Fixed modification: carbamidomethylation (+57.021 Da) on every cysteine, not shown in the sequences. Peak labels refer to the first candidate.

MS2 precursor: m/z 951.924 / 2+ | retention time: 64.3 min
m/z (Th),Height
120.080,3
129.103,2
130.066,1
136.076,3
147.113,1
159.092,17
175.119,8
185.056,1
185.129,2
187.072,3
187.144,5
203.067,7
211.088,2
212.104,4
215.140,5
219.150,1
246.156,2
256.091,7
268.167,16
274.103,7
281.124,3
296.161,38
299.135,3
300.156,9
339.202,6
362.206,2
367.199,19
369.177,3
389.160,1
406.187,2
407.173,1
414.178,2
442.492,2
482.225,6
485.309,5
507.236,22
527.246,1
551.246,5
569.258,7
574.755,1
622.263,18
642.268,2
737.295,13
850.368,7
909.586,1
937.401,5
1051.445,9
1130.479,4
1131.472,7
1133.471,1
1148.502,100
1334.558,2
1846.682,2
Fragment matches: 175.119 is y1 +R, 246.156 is y2 +A, 406.187 is y3 +C, 507.236 is y4 +T, 622.263 is y5 +D, 737.295 is y6 +D, 850.368 is y7 +I, 937.401 is y8 +S, 1051.445 is y9 +N, 1148.502 is y10 +P, 574.755 is y10^2, 296.161 is b3 +[Gln->pyro-Glu]-QAI, 367.199 is b4 +A, 482.225 is b5 +D, 569.258 is b6 +S, 389.160 is y3-17, 1131.472 is y10-17, 551.246 is b6-18, 268.167 is a3, 339.202 is a4, 185.056 is DS-18 internal, 185.129 is AI internal, 187.072 is AD internal, 203.067 is DS internal, 212.104 is PN internal, 256.091 is ADS-18 internal, 274.103 is ADS internal, 281.124 is PNS-18 internal, 299.135 is PNS internal, 300.156 is IAD internal, 527.246 is PNSID internal, 159.092 is imm(W)
Assignment: [Gln->pyro-Glu]-QAIADSWPNSIDDTCAR, confident, 99%
Formula: C79H119N23O30S
Explained intensity: 87%
Bonds covered: 14 of 16
Neutral mass: 1901.833 Da

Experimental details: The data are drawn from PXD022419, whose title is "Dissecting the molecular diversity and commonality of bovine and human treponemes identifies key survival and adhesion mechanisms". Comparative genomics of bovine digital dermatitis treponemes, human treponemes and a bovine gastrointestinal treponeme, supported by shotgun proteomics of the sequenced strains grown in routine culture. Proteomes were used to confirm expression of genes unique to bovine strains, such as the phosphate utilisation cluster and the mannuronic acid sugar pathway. Sample details: organism: Treponema sp. T19; material: cell pellet. The proteins underwent trypsin digestion. Spectra from Q Exactive.